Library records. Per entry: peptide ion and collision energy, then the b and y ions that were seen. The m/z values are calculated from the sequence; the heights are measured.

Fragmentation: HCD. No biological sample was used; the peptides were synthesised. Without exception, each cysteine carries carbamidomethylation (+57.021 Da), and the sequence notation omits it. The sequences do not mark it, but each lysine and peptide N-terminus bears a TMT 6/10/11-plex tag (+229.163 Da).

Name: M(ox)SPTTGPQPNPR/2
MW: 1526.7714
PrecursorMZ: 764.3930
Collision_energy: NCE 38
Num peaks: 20
175.119 133 y(1)+
272.172 588 y(2)+
377.206 466 b(1)+
386.215 44 y(3)+
464.238 255 b(2)+
483.267 400 y(4)+
532.778 33 y(10)++
576.294 22 y(11)++
611.326 11 y(5)+
662.338 78 b(4)+
708.379 211 y(6)+
763.386 100 b(5)+
765.400 644 y(7)+
820.407 133 b(6)+
866.448 233 y(8)+
967.496 67 y(9)+
1045.519 111 b(8)+
1064.548 999 y(10)+
1151.580 533 y(11)+
1256.614 33 b(10)+

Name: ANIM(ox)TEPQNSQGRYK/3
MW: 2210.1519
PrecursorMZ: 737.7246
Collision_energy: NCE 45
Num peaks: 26
301.207 599 b(1)+
376.276 340 y(1)+
376.734 20 y(4)++
415.250 999 b(2)+
440.764 50 y(5)++
484.280 30 y(6)++
528.334 500 b(3)+
539.339 340 y(2)+
541.301 40 y(7)++
605.331 40 y(8)++
653.857 529 y(9)++
675.370 80 b(4)+
718.378 230 y(10)++
752.462 50 y(4)+
768.902 40 y(11)++
776.417 30 b(5)+
880.520 50 y(5)+
905.460 50 b(6)+
967.552 100 y(6)+
1081.595 130 y(7)+
1209.654 60 y(8)+
1244.614 20 b(9)+
1306.707 390 y(9)+
1435.749 50 y(10)+
1536.797 50 y(11)+
1835.891 30 b(14)+

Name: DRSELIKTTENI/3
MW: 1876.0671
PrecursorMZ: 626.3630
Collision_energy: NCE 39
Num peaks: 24
132.102 268 y(1)+
246.145 301 y(2)+
251.153 440 b(2)++
294.669 118 b(3)++
345.197 977 b(1)+
359.190 999 b(4)++
415.732 268 b(5)++
472.274 247 b(6)++
501.298 118 b(2)+
524.316 43 y(7)++
588.330 247 b(3)+
650.903 333 b(7)++
701.427 86 b(8)++
717.373 183 b(4)+
751.951 140 b(9)++
766.946 64 y(11)++
816.472 236 b(10)++
830.457 183 b(5)+
873.494 183 b(11)++
934.541 140 y(6)+
943.541 172 b(6)+
1047.625 43 y(7)+
1160.709 43 y(8)+
1376.783 32 y(10)+

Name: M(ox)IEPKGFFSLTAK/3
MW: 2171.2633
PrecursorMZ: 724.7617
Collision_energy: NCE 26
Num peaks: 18
376.276 250 y(1)+
377.206 240 b(1)+
447.313 200 y(2)+
490.290 90 b(2)+
537.325 160 b(5)++
548.361 400 y(3)+
565.836 60 b(6)++
619.332 400 b(3)+
639.370 310 b(7)++
661.445 170 y(4)+
712.904 270 b(8)++
748.477 290 y(5)+
777.476 999 y(10)++
812.962 250 b(10)++
841.998 190 y(11)++
898.540 280 y(12)++
1042.613 50 y(7)+
1099.635 60 y(8)+

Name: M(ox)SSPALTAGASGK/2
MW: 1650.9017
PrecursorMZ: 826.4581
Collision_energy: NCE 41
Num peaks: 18
376.276 509 y(1)+
377.206 260 b(1)+
433.297 619 y(2)+
464.238 180 b(2)+
520.329 799 y(3)+
551.270 180 b(3)+
591.366 330 y(4)+
638.359 20 y(12)++
648.388 999 y(5)+
719.425 869 y(6)+
820.473 799 y(7)+
832.444 40 b(6)+
933.557 360 y(8)+
1004.594 130 y(9)+
1061.550 20 b(9)+
1101.646 639 y(10)+
1188.679 290 y(11)+
1275.711 210 y(12)+

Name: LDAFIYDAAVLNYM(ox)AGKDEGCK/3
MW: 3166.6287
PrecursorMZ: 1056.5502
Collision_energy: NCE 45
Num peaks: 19
343.254 210 b(1)+
376.276 210 y(1)+
458.281 959 b(2)+
529.318 639 b(3)+
536.306 60 y(2)+
593.328 130 y(3)+
626.342 20 y(7)++
661.861 30 y(8)++
676.387 999 b(4)+
722.370 180 y(4)+
789.471 559 b(5)+
837.397 90 y(5)+
952.534 100 b(6)+
1067.561 430 b(7)+
1138.598 180 b(8)+
1209.635 140 b(9)+
1251.677 50 y(7)+
1308.704 20 b(10)+
1322.714 30 y(8)+